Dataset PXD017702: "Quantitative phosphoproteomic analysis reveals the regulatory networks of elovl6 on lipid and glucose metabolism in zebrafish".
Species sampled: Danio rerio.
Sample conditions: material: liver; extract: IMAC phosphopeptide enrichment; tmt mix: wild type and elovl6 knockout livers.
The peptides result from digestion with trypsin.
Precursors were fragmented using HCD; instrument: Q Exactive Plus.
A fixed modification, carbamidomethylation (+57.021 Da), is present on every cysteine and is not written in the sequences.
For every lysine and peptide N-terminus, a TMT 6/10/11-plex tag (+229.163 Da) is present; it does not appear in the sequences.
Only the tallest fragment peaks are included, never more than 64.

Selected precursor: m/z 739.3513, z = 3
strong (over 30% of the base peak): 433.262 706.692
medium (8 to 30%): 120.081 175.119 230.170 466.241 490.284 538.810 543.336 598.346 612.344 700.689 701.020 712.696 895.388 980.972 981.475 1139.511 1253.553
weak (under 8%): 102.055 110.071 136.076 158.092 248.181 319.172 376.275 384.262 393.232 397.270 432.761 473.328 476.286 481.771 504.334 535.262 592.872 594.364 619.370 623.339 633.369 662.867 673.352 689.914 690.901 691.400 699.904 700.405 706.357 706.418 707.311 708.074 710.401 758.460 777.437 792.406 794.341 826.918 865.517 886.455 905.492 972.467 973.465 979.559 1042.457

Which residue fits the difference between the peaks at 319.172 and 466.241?
The gap is 147.069, which matches phenylalanine (F), residue mass 147.068.

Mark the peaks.
* 175.119 = y1+ +R
* 319.172 = y3+ +GS
* 466.241 = y4+ +F
* 393.232 = b1+ +Y
* 865.517 = b3+ +KD
* 433.262 = b3++
* 979.559 = b4+ +N
* 490.284 = b4++
* 538.810 = b5++ +P
* 612.344 = b6++ +F
* 662.867 = b7++ +T
* 792.406 = b10++ +SGD
* 158.092 = y1-NH3+
* 535.262 = y5-H3PO4+
* 707.311 = y7-H3PO4+
* 794.341 = y8-H3PO4+
* 895.388 = y9-H3PO4+
* 1042.457 = y10-H3PO4+
* 1139.511 = y11-H3PO4+
* 1253.553 = y12-H3PO4+
* 481.771 = b4-NH3++
* 826.918 = b11-H3PO4++
* 706.692 = precursor-H3PO4+++
* 120.081 = imm(F)
* 136.076 = imm(Y)
* 230.170 = whole tag

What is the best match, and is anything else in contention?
{"YKDNPFTSGDS(+79.97)FGSR": "near certain"}

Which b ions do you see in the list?
b1, b3, b4, b5, b6, b7 and b10.